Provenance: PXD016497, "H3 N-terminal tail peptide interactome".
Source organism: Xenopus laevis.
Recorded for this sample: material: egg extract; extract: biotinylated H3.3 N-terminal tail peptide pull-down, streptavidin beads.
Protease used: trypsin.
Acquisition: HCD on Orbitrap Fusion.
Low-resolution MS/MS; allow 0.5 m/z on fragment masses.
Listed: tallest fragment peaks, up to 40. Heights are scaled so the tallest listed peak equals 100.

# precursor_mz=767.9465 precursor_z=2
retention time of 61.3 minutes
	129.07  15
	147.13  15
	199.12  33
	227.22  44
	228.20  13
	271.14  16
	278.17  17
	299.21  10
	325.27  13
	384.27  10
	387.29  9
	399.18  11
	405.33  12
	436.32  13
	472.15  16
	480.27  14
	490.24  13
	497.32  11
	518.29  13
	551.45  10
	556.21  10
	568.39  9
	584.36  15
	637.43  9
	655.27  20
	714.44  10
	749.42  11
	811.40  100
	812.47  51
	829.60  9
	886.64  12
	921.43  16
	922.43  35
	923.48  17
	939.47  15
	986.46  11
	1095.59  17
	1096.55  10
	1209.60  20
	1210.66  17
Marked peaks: 129.07 -> y(1)-H2O, 147.13 -> y(1), 199.12 -> a(2), 227.22 -> b(2), 405.33 -> y(3), 480.27 -> b(5)-NH3, 497.32 -> b(5), 518.29 -> y(4), 568.39 -> a(6), 714.44 -> y(6), 811.40 -> y(7), 812.47 -> y(7) M+1, 921.43 -> y(8)-H2O, 922.43 -> y(8)-NH3, 923.48 -> y(8)-NH3 M+1, 939.47 -> y(8), 1095.59 -> y(10), 1096.55 -> y(10) M+1, 1209.60 -> y(11), 1210.66 -> y(11) M+1
Interpretation: LLVNGVQPPVIEEK
Estimated confidence: 99%
Mods: none; Chemical formula: C70H119N17O21; Share of listed intensity explained: 66%; Backbone bonds with an ion: 10 of 13; Order not fixed by the main ion series: P9-V10